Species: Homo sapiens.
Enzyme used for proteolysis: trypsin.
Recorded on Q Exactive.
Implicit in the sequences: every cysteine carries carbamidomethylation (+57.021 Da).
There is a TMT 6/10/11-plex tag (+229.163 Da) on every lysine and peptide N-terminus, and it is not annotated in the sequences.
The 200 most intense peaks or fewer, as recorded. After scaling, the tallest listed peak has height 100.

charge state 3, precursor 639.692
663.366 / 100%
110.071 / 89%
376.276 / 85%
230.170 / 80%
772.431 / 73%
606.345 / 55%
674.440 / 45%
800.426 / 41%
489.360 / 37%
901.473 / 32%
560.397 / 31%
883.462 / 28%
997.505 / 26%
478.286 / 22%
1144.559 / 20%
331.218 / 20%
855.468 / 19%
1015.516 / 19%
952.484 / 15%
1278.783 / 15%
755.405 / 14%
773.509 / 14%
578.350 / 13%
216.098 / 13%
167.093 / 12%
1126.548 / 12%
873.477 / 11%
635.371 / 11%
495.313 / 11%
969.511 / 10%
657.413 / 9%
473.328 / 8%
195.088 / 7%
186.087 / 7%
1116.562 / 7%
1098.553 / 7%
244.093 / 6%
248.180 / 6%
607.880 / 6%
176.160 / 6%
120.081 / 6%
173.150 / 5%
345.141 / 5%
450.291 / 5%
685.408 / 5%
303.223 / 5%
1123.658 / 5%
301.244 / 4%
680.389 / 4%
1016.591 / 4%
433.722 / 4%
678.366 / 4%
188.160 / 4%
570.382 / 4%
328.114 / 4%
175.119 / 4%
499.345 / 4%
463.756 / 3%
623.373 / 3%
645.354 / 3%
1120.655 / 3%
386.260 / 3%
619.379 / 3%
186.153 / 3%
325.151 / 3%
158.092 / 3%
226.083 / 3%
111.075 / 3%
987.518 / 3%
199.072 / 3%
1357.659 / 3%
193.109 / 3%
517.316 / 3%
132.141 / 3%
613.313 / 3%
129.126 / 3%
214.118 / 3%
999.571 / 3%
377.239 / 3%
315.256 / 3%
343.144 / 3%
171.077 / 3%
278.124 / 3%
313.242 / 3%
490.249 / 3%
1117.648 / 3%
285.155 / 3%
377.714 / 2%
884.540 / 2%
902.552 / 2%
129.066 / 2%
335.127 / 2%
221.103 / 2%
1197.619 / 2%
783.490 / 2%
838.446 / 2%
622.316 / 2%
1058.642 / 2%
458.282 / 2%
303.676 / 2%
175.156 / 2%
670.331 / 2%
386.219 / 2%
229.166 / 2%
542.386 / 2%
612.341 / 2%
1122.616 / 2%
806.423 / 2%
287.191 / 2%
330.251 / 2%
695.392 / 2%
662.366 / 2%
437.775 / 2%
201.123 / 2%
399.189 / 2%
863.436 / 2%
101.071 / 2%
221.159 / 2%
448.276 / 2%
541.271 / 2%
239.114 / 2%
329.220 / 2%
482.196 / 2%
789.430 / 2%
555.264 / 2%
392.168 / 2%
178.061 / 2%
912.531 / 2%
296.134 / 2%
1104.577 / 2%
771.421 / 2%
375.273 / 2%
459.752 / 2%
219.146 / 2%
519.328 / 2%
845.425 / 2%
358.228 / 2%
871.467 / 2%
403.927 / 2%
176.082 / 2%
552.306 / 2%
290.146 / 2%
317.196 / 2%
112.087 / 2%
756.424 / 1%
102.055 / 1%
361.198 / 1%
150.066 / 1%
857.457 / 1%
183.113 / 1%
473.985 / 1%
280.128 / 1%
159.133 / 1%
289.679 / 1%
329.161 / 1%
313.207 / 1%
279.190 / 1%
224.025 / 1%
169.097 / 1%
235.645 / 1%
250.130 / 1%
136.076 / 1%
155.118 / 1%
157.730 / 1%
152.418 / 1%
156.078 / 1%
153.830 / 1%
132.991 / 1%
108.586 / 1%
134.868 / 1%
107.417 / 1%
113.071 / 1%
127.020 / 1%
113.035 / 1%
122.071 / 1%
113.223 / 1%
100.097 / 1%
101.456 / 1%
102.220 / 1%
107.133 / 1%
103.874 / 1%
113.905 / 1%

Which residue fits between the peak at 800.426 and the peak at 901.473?
Delta = 101.047; match: threonine (T) (residue mass 101.048).

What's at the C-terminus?
Lysine, K.

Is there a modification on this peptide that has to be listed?
No, none.

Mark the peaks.
y1 = 376.276, y2 = 489.360, y3 = 560.397, y4 = 674.440, y5 = 773.509, y6 = 902.552, y7 = 1016.591, y8 = 1117.648, b1 = 331.218, b2 = 478.286, b3 = 606.345, b4 = 663.366, b5 = 800.426, b6 = 901.473, b7 = 1015.516, b8 = 1144.559, b9++ = 622.316, b10 = 1357.659, y3-H2O = 542.386, y4-NH3 = 657.413, y6-H2O = 884.540, y7-NH3 = 999.571, b4-H2O = 645.354, b6-H2O = 883.462, b7-H2O = 997.505, b8-H2O = 1126.548, b9-H2O++ = 613.313, b10-H2O++ = 670.331, a1 = 303.223, a2 = 450.291, a3 = 578.350, a4 = 635.371, a5 = 772.431, a6 = 873.477, a7 = 987.518, a8 = 1116.562, internal QG-CO = 158.092, internal GH-CO = 167.093, internal QG = 186.087, internal GH = 195.088, internal VN = 214.118, internal TN = 216.098, internal HT-H2O = 221.103, internal NE-H2O = 226.083, internal HT = 239.114, internal NE = 244.093, internal GHT-H2O = 278.124, internal VNA = 285.155, internal GHT = 296.134, internal TNE = 345.141, internal HTNE = 482.196, Imm-Q = 101.071, Imm-E = 102.055, Imm-H = 110.071, Imm-F = 120.081, intact tag = 230.170, reporter = 129.126, Imm-H iso1 = 111.075

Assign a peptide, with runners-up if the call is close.
TFQGHTNEVNAIK
Confidence: 99%

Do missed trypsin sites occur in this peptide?
Zero missed sites.